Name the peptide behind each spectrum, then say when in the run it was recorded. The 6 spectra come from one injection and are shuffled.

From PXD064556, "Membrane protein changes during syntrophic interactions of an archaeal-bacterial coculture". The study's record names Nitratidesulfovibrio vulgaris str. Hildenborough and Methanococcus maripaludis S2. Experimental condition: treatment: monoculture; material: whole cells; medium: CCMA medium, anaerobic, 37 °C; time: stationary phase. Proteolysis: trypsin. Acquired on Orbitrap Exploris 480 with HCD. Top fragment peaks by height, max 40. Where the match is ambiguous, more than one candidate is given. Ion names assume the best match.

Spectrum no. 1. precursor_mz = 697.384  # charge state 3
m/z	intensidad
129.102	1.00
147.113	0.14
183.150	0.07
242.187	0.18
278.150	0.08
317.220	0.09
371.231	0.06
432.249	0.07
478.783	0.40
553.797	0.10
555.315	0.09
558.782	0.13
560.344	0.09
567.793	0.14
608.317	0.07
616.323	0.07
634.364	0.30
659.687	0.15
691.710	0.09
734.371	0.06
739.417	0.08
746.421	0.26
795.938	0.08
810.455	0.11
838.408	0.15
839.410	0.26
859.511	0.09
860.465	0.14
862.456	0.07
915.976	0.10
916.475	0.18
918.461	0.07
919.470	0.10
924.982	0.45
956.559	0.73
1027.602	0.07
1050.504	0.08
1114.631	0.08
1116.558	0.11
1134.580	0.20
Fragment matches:
129.102  y1-H2O
147.113  y1
242.187  b2
317.220  y3
371.231  b3
432.249  y4
478.783  y8 2+
558.782  b10-H2O 2+
560.344  y5
567.793  b10 2+
616.323  b11 2+
659.687  y17 3+
691.710  prec-NH3 3+
734.371  b6
739.417  int. PIWKDV
746.421  y6
795.938  y14 2+
859.511  y7
860.465  y15 2+
915.976  y16-H2O 2+
916.475  y16-NH3 2+
924.982  y16 2+
956.559  y8
1027.602  y9
1114.631  y10
1116.558  b10-H2O
1134.580  b10
Match: LKEESFKNSAPIWKDVAK - confident, 99%
tR = 21.5 min

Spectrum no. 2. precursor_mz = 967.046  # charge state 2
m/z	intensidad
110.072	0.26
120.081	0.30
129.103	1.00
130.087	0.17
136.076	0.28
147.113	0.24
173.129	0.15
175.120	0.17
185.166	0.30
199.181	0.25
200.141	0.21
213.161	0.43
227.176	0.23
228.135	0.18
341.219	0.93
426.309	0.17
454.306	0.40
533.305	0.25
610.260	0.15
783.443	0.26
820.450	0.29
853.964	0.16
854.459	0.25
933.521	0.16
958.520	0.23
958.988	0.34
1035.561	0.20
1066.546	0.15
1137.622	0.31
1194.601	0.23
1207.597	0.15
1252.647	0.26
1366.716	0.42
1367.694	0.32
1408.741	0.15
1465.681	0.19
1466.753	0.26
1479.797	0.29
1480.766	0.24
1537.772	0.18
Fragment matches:
120.081  immonium F
129.103  y1-H2O
130.087  y1-NH3
147.113  y1
199.181  a2
200.141  int. IN-CO
227.176  b2
228.135  int. IN
341.219  b3
426.309  a4
454.306  b4
533.305  y5
820.450  y8
853.964  y16 2+
854.459  y16 2+ iso1
933.521  y9
958.520  prec-NH3 2+
1137.622  y11
1252.647  y12
1366.716  y13
1479.797  y14
Match: IINILNDGFISSIKNGSK - confident, 99%
tR = 36.0 min

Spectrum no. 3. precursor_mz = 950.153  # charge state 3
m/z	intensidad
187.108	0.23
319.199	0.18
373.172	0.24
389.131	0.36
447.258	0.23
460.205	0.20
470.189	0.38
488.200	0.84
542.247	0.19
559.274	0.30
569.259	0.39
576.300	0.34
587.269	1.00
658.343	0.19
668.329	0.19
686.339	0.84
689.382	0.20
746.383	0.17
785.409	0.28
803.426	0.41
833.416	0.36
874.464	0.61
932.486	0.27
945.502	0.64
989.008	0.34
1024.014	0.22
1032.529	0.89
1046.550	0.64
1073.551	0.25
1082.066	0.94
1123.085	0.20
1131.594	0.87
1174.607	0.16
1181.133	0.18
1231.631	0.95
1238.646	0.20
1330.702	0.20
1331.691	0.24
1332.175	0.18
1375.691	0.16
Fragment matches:
187.108  b2
319.199  y3
373.172  b4
389.131  int. SGED
447.258  y4
460.205  a5
470.189  b5-H2O
488.200  b5
559.274  y5-NH3
569.259  b6-H2O
576.300  y5
587.269  b6
658.343  a7
668.329  b7-H2O
686.339  b7
689.382  y6
785.409  b8
803.426  y7
874.464  y8
945.502  y9
989.008  y19 2+
1024.014  y20-NH3 2+
1032.529  y20 2+
1046.550  y10
1073.551  y21-NH3 2+
1082.066  y21 2+
1123.085  y22-NH3 2+
1131.594  y22 2+
1174.607  y11
1181.133  y23 2+
1231.631  y12
1238.646  y24 2+
1330.702  y13
Match: VSGEDVVVSGANKEFVGQTAANIEQATK - confident, 98%
tR = 30.6 min

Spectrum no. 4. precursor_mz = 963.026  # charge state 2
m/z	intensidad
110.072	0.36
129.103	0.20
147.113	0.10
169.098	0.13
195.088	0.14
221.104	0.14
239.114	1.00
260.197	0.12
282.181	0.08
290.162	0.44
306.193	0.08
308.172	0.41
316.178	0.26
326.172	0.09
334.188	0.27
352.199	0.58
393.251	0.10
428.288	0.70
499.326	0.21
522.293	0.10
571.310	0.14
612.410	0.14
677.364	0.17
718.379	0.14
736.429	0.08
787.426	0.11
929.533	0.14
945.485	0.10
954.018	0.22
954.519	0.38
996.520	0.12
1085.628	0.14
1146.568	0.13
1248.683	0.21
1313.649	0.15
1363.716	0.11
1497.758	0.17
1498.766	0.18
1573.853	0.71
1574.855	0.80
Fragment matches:
110.072  immonium H
129.103  y1-H2O
147.113  y1
169.098  int. AP
221.104  b2-H2O
239.114  b2
260.197  y2
282.181  int. IAP
326.172  int. PLD
334.188  b3-H2O
352.199  b3
428.288  y4
499.326  y5
612.410  y6
677.364  b6
787.426  y15 2+
929.533  y9
954.018  prec-H2O 2+
954.519  prec-NH3 2+
996.520  b9
1085.628  y11
1248.683  y12
1313.649  b12
1363.716  y13
1497.758  b14
1498.766  b14 iso1
1573.853  y15
1574.855  y15 iso1
Match: HTIPLDYGVTTDIAPAIK - confident, 99%
tR = 29.9 min

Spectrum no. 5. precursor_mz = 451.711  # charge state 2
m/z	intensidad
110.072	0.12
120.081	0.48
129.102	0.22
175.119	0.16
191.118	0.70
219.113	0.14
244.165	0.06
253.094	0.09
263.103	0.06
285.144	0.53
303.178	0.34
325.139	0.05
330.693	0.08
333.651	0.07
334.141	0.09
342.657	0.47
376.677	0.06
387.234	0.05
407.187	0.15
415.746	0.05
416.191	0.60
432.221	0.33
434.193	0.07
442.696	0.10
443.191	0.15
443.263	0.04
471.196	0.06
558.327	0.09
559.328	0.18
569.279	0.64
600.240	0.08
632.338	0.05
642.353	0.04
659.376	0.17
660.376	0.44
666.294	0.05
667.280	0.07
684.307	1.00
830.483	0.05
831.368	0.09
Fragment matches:
110.072  immonium H
120.081  immonium F
175.119  y1
191.118  a2
219.113  b2
253.094  int. DH
263.103  int. FD
285.144  y4 2+
303.178  y2
333.651  y5-H2O 2+
334.141  b3
342.657  y5 2+
407.187  y6-H2O 2+
416.191  y6 2+
432.221  y3
471.196  b4
569.279  y4
600.240  b5
666.294  y5-H2O
667.280  y5-NH3
684.307  y5
831.368  y6
Match: AFDHEQR - confident, 99%
tR = 7.3 min

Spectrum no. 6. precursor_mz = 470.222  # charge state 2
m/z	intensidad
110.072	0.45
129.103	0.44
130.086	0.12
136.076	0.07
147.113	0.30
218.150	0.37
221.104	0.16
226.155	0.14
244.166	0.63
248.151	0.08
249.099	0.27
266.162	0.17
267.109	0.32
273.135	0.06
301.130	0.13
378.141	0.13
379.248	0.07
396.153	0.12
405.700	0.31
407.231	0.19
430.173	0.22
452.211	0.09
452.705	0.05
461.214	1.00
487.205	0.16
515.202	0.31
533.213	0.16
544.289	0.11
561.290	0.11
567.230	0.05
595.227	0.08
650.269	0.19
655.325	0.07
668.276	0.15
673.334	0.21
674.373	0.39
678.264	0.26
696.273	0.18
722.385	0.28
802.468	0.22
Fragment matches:
110.072  immonium H
129.103  y1-H2O
130.086  y1-NH3
136.076  immonium Y
147.113  y1
226.155  y2-H2O
244.166  y2
249.099  b2-H2O
267.109  b2
273.135  int. HY-CO
301.130  int. HY
378.141  b3-H2O
396.153  b3
405.700  y6 2+
407.231  y3
430.173  int. EHY
461.214  prec-H2O 2+
515.202  b4-H2O
533.213  b4
544.289  y4
567.230  int. HEHY
655.325  y5-H2O
673.334  y5
678.264  b5-H2O
696.273  b5
Match: EHEHYPK - confident, 99%
Probable second peptide in the scan: HKIVEDAK, 2+, precursor 470.27. Ions: y2 218.150, b2 266.162, b3 379.248, y5 561.290, y6 674.373, b6 722.385, y7 802.468
tR = 7.0 min